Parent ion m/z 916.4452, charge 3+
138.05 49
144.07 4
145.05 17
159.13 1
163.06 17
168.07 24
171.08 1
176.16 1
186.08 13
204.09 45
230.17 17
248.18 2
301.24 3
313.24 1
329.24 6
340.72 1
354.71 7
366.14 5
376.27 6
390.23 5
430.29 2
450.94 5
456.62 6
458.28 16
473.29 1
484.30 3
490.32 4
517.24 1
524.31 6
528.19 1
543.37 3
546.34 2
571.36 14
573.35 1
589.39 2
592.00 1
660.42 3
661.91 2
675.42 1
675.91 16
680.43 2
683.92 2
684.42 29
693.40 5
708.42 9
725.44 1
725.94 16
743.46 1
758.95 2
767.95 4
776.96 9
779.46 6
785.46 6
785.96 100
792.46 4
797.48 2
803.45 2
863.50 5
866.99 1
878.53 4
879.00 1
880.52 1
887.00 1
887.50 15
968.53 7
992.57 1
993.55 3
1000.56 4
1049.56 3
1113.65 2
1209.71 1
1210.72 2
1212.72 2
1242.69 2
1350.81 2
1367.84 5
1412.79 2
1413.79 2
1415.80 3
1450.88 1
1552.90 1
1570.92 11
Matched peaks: {"ox HexNAc fragment": 138.05, "ox HexNAc fragment": 144.07, "ox HexNAc-2H2O": 168.07, "ox HexNAc-H2O": 186.08, "ox HexNAc": 204.09, "tag ion": 230.17, "a1": 301.24, "b1": 329.24, "b4(2+)": 354.71, "ox HexHexNAc": 366.14, "y1": 376.27, "b5(2+)": 390.23, "a2": 430.29, "Y0(3+)": 456.62, "b2": 458.28, "y2-NH3": 473.29, "y2": 490.32, "Y1(3+)": 524.31, "ox Hex2HexNAc": 528.19, "a3": 543.37, "b3": 571.36, "y3": 589.39, "Y2(3+)": 592.00, "y4": 660.42, "a4": 680.43, "Y0(2+)": 684.42, "b4": 708.42, "b5": 779.46, "Y1(2+)": 785.96, "y5": 797.48, "b6": 878.53, "Y2(2+)": 887.50, "Y3(2+)": 968.53, "b7": 992.57, "Y4(2+)": 1049.56, "Y0": 1367.84, "Y1": 1570.92}
Call: [+229.1629]-VEIHAVN[+1378.4757]K[+229.1629] with an M+1 precursor
Probability: 90%
Other candidates: none found
Chemical formula: C108[13C]8H194N16[15N]2O56; Explained intensity: 73%; Order not fixed by the main ion series: none

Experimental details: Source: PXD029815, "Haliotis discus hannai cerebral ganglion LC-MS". The sample originates from Haliotis discus hannai. Sample conditions: run type: fraction series; material: cerebral ganglion; time of day: 00:00 (group D) and 12:00 (group L) mixed in TMT set. Digestion was done with trypsin. The spectra come from LTQ FT, and fragmentation was by HCD.